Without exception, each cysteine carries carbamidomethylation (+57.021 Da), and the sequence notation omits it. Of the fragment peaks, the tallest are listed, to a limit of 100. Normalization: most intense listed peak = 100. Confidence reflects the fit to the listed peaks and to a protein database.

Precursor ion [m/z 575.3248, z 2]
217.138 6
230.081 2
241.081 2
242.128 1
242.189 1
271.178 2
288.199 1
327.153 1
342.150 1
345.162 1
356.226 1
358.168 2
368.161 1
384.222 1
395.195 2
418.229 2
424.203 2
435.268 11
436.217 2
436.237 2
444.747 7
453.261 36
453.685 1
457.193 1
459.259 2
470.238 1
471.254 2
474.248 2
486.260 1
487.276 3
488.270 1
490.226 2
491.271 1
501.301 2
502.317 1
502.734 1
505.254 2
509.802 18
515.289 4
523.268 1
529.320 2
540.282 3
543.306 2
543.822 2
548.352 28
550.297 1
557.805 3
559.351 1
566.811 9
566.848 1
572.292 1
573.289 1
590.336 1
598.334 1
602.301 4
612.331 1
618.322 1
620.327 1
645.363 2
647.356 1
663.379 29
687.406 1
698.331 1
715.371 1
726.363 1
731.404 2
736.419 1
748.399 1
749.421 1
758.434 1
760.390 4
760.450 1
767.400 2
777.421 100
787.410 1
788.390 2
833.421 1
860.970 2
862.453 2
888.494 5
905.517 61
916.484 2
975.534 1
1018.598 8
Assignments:
288.199	y2
435.268	y3
548.352	y4
663.379	y5
777.421	y6
905.517	y7
453.261	y7++
1018.598	y8
509.802	y8++
487.276	b4
602.301	b5
715.371	b6
862.453	b7
975.534	b8
488.270	b8++
271.178	y2-NH3
645.363	y5-H2O
760.390	y6-NH3
888.494	y7-NH3
444.747	y7-NH3++
470.238	b4-NH3
217.138	a2
566.811	parent-NH3++
356.226	internal LKN
358.168	internal KND
471.254	internal LKND
490.226	internal NDLF
Interpretation: MLKNDLFLR
P(correct): 75%
Not ruled out: MIKNDLFLR, probability 25%

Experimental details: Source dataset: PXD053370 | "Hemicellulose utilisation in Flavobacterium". Sampled organism(s): Flavobacterium sp. F52. Recorded for this sample: material: whole cells; medium: minimal A medium with glucose. Enzymatic digestion was performed using trypsin. The spectra were recorded on Orbitrap Fusion.